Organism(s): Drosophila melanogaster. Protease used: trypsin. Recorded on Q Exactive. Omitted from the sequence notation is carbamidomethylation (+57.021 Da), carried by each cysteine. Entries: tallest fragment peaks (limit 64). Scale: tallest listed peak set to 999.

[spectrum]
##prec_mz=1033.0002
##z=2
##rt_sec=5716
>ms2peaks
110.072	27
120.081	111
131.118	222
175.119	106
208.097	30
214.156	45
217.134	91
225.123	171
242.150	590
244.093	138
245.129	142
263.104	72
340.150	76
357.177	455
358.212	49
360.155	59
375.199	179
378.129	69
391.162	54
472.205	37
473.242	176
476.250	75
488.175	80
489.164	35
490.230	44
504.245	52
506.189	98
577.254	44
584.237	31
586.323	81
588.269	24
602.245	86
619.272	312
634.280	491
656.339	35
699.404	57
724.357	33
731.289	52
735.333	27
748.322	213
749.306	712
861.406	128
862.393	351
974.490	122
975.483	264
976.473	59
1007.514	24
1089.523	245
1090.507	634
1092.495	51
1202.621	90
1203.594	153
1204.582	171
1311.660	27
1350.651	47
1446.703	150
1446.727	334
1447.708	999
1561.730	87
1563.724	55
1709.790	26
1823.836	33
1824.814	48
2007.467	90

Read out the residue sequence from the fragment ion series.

The precursor at m/z 1033.0002, charge 2+, has a neutral mass of 2063.986 Da.

From the C-terminus, the y series, with water plus one proton (19.018) as its origin:
y1 175.119: +156.101 = R
y3 375.199: +200.080 = tentatively A + E, order unknown
y4 490.230: +115.031 = D
y5 577.254: +87.024 = S
y6 634.280: +57.026 = G
y7 748.322: +114.042 = N
y8 861.406: +113.084 = L/I
y9 974.490: +113.084 = L/I
y10 1089.523: +115.033 = D
y ion 1446.727: +357.204 = unidentified residues
y ion 1823.836: +377.109 = unidentified residues
Remainder from the last y ion to MH+: 241.16 = tentatively L/I + Q, order unknown

b ladder from the N-terminus, baseline proton = 1.007:
b2 242.150: +241.143 = tentatively L/I + Q, order unknown
b3 357.177: +115.027 = D
b4 504.245: +147.068 = F
b5 619.272: +115.027 = D
b ion 976.473: +357.201 = unidentified residues
b ion 1204.582: +228.109 = tentatively D + L/I, or E + V, or M + P, order unknown

Result: (241.143 Da)DFD(357.201 Da)DLLNGSD(200.080 Da)R, incomplete where a mass is shown. Read L as L or I.

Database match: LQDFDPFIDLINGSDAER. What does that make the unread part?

The gap of 241.143 is LQ, calculated 241.143.
The gap of 357.201 is PFI, calculated 357.205.
The gap of 200.080 is AE, calculated 200.080.
Calculated mass 2063.980 Da; observed 2063.986 Da.

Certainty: 99%
Fragment assignments:
175.119,y1
375.199,y3
490.230,y4
577.254,y5
634.280,y6
748.322,y7
861.406,y8
974.490,y9
1089.523,y10
1446.727,y13
1561.730,y14
1823.836,y16
242.150,b2
357.177,b3
504.245,b4
619.272,b5
976.473,b8
1204.582,b10
731.289,y7-NH3
225.123,b2-NH3
340.150,b3-NH3
602.245,b5-NH3
214.156,a2
476.250,a4
217.134,internal PF-CO
244.093,internal QD
245.129,internal PF
263.104,internal DF
358.212,internal PFI
360.155,internal FDP
378.129,internal DFD
391.162,internal QDF
473.242,internal DPFI
506.189,internal QDFD
586.323,internal PFIDL
699.404,internal PFIDLI
120.081,immonium F